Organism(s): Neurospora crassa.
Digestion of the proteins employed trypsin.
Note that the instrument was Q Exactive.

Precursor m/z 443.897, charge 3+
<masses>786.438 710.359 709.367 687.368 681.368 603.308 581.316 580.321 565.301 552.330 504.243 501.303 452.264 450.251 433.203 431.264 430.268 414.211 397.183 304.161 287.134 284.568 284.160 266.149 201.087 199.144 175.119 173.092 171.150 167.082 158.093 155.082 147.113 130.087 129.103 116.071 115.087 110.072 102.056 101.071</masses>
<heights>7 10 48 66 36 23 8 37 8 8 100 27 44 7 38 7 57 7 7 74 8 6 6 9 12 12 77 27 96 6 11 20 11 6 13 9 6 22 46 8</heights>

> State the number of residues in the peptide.
The peptide is 11 residues long.

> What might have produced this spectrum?
EAIRQEVAEER
Confidence in the match: 99%

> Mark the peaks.
* 101.071 = imm. Q
* 102.056 = a1
* 158.093 = y1-NH3
* 173.092 = a2
* 175.119 = y1
* 201.087 = b2
* 287.134 = y2-NH3
* 304.161 = y2
* 414.211 = int(RQE)
* 433.203 = y3
* 452.264 = b4-H2O
* 504.243 = y4
* 565.301 = y9++
* 580.321 = b5-H2O
* 603.308 = y5
* 709.367 = b6-H2O

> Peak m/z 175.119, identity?
The ion observed at m/z 175.119 is y1. It represents the last residue (R), charge 1+.

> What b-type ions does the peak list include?
b2.

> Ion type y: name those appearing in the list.
y1, y2, y3, y4, y5 and y9.

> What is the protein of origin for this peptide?
Eukaryotic translation initiation factor 3 subunit B (prt-1, Q7S464), residues 691 to 701.